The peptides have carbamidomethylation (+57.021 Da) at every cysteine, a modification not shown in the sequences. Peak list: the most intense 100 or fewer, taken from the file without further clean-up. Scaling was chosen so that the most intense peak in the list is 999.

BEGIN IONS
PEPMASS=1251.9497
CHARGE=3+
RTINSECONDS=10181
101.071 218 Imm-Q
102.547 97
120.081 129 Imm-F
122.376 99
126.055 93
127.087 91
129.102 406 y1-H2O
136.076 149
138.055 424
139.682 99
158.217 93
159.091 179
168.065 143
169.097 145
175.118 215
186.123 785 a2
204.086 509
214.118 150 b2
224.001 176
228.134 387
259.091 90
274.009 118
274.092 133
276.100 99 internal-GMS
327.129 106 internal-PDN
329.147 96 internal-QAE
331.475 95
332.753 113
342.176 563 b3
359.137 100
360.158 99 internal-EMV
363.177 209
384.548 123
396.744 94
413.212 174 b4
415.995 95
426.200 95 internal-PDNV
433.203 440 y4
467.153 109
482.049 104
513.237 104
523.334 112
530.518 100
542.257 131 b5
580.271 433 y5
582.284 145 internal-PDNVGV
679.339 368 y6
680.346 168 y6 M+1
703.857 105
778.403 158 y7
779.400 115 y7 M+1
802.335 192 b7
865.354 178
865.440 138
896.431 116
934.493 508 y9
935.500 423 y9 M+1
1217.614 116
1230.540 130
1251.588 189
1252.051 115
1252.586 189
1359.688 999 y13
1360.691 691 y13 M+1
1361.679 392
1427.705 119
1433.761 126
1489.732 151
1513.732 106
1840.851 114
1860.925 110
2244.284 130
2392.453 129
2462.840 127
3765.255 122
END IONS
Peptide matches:
#1 NVQAEEMVEFSSGLKGMSLNLEPDNVGVVVFGNDK isolated at M+1 (prob. 85%)
Elemental formula: C162H258N42O56S2 | Monoisotopic mass: 3751.8073 Da | Protein: ATP synthase F(1) complex subunit alpha, mitochondrial (ATP5F1A, P25705) | Residues: 89-123 | Species: Homo sapiens | Residues the ladder does not order: N1-V2, E6-M7, V8-E22, P23-V26, G27-V28, G32-K35

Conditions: The sample originates from Homo sapiens. Sample details: method: strong cation exchange fractionation; extract: strong cation exchange peptide fraction; fraction: SCX fraction 2. Digestion protease: trypsin. Ion dissociation was performed by HCD.